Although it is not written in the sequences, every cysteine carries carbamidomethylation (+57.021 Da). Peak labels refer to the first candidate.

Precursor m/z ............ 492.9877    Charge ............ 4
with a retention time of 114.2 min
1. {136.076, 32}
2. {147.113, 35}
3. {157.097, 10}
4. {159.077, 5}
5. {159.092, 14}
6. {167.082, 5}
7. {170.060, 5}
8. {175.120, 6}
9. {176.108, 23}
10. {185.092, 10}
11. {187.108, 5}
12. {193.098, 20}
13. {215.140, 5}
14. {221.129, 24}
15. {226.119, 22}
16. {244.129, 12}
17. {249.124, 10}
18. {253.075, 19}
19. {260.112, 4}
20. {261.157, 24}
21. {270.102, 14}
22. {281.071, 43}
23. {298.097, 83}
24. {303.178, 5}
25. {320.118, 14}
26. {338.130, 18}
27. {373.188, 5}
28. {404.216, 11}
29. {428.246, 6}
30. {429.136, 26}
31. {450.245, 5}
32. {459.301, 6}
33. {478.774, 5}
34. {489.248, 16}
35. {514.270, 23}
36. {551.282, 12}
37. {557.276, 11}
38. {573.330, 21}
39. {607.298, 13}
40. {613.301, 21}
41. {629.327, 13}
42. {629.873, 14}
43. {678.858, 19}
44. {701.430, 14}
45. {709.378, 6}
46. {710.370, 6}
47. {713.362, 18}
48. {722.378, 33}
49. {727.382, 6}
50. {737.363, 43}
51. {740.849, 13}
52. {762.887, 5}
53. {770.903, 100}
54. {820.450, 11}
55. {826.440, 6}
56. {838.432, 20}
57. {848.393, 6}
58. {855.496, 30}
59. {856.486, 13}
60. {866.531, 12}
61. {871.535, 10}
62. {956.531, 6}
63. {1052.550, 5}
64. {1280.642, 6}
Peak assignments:
147.113  y1 +K
261.157  y2 +N
489.248  y4 +PM
855.496  y7 +PRL
428.246  y7 2+
956.531  y8 +T
478.774  y8 2+
629.327  y11 2+ +D[-18.0106]GF
678.858  y12 2+ +V
722.378  y13 2+ +S
770.903  y14 2+ +P
514.270  y14 3+
613.301  y16 3+ +CH
429.136  b3 +MCH
740.849  b13 2+
244.129  y2-NH3
713.362  y13-H2O 2+
709.378  internal-PRLPMN
Interpretation: MCHPSVD[-18.0106]GFTPRLPMNK
Confidence: 85%
Next best: anything else (15%)
PTMs: dehydration on D7
Elemental formula: C85H133N25O23S3
Precursor mass error: +2.5 ppm
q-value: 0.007
Organism: Mus musculus
Neutral mass: 1967.922 Da

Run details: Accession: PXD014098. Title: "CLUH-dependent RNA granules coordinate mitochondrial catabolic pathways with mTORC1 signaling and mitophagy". The sample analysed here came from Mus musculus. Conditions of this sample: material: primary hepatocytes; genotype: liver-specific Cluh knockout. Proteolysis: trypsin. Instrument: Q Exactive, HCD.